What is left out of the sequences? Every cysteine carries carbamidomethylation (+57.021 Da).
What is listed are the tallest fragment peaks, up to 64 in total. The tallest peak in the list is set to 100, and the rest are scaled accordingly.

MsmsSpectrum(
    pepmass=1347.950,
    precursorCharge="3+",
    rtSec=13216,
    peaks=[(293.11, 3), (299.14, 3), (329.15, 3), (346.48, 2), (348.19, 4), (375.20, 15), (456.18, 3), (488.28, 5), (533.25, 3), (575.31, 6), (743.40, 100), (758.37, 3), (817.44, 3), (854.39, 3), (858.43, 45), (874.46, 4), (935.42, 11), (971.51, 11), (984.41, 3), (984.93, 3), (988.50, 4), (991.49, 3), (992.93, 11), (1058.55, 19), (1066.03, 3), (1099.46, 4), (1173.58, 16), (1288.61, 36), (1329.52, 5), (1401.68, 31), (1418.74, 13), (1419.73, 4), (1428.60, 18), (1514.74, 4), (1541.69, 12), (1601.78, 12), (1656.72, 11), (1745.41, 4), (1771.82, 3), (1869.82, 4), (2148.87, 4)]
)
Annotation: 375.20: y3 +EAR, 488.28: y4 +I, 575.31: y5 +S, 743.40: y7 +PA, 858.43: y8 +D, 971.51: y9 +I, 1058.55: y10 +S, 1173.58: y11 +D, 1288.61: y12 +D, 1401.68: y13 +L, 1601.78: y15 +SL, 348.19: b3 +AYL, 758.37: b6 +LCH, 1329.52: b11, 1428.60: b12 +V, 1541.69: b13 +L, 1656.72: b14 +D, 1869.82: b16 +NV, 935.42: b16++, 992.93: b17++ +D, 984.41: b17-NH3++, 293.11: internal YE, 329.15: internal DNV
Possible peptides:
1. AYLLCHPDDEDVLDNVDYYESLLDDSIDPASIEAR at M+1 90%
Chemical formula: C175H262N42O66S
Monoisotopic mass: 4039.8157 Da
Matched intensity: 84%
Backbone bonds with an ion: 19 of 34
Precursor neutral mass: 4040.828 Da (M+1 peak)

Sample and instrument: Sample from Homo sapiens. Sample conditions: material: cultured cells; medium: RPMI 1640 with 10% fetal calf serum. Proteins were cut into peptides with trypsin. Fragmentation was carried out by HCD.